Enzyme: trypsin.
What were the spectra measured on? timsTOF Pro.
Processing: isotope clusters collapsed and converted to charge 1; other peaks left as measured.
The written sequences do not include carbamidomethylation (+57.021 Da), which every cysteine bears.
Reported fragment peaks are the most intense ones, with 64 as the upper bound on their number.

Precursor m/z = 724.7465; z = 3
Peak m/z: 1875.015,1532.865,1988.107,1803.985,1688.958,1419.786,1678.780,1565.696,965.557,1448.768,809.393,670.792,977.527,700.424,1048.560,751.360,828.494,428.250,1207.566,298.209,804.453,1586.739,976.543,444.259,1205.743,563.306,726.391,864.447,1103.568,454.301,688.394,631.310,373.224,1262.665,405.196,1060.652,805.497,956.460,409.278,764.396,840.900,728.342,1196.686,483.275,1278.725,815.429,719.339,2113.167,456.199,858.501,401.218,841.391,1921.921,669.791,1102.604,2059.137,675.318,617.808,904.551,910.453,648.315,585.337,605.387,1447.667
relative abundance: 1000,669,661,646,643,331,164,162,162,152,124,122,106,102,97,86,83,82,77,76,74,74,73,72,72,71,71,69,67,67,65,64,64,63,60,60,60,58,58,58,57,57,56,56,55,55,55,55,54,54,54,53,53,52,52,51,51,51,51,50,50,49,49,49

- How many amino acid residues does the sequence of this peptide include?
  Residue count: 20.

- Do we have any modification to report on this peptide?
  The answer is no.

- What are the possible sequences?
  LALADGVLGFIHHQIVELAR
Estimated confidence: confident

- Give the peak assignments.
  700.424 (y6); 828.494 (y7); 965.557 (y8); 483.275 (y8 2+); 1102.604 (y9); 1419.786 (y12); 1532.865 (y13); 1688.958 (y15); 1803.985 (y16); 1875.015 (y17); 1988.107 (y18); 2059.137 (y19); 298.209 (b3)

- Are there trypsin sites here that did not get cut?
  Missed cleavages: none.

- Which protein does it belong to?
  Microtubule-associated serine/threonine-protein kinase 3 (Mast3, Q3U214), residues 226 to 245.